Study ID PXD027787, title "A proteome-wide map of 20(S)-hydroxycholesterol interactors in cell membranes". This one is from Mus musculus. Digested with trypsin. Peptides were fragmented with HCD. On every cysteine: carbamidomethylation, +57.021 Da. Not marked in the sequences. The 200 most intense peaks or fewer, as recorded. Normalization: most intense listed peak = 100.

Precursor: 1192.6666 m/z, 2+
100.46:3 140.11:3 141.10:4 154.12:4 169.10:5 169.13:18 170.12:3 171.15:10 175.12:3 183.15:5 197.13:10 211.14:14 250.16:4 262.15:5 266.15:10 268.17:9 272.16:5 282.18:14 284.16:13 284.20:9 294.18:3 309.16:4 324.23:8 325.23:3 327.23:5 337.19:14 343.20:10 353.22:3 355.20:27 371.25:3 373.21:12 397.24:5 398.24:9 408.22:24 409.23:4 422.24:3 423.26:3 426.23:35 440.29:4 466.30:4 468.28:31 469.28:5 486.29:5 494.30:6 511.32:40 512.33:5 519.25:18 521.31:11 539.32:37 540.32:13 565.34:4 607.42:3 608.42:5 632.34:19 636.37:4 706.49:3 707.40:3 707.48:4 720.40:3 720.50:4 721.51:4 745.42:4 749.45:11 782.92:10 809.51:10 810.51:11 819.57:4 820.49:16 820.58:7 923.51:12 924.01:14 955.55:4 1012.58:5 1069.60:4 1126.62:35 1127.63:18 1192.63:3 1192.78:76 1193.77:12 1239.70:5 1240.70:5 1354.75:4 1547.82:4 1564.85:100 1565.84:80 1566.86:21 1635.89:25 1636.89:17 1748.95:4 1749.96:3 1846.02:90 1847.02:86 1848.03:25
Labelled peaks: a2 (141.10); b2 (169.10); PV-28 internal (169.13); y1 (175.12); LP-28 internal (183.15); PV internal (197.13); LP internal (211.14); b3-18 (250.16); y2 (262.15); PVS-18 internal (266.15); b3 (268.17); SAL internal (272.16); ALP internal (282.18); PVS internal (284.16); ILG internal (284.20); LPL internal (324.23); LPL internal M+1 (325.23); b4-18 (337.19); b4 (355.20); a5 (398.24); b5-18 (408.22); b5-18 M+1 (409.23); b5 (426.23); PVSAL internal (468.28); PVSAL internal M+1 (469.28); a6 (511.32); a6 M+1 (512.33); y5 (519.25); b6-18 (521.31); b6 (539.32); b6 M+1 (540.32); PVSALP internal (565.34); y6 (632.34); b7 (636.37); y7 (745.42); b8 (749.45); y16^2 (782.92); b9 (820.49); y19^2 (923.51); y19^2 M+1 (924.01); y9 (955.55); y10 (1012.58); y11 (1069.60); y12 (1126.62); y12 M+1 (1127.63); y13 (1239.70); y13 M+1 (1240.70); b15-18 (1354.75); y16-17 (1547.82); y16 (1564.85); y16 M+1 (1565.84); y16 M+2 (1566.86); y17 (1635.89); y17 M+1 (1636.89); y19 (1846.02); y19 M+1 (1847.02); y19 M+2 (1848.03)
Proposed peptides: {"APVSALPLAPNNLGGGPIILGAESR": "99%"}
Calculated monoisotopic mass: 2383.3223 Da | Share of listed intensity explained: 80% | Order not shown by the fragments: A1-P2, P10-N12, P17-I18, G21-E23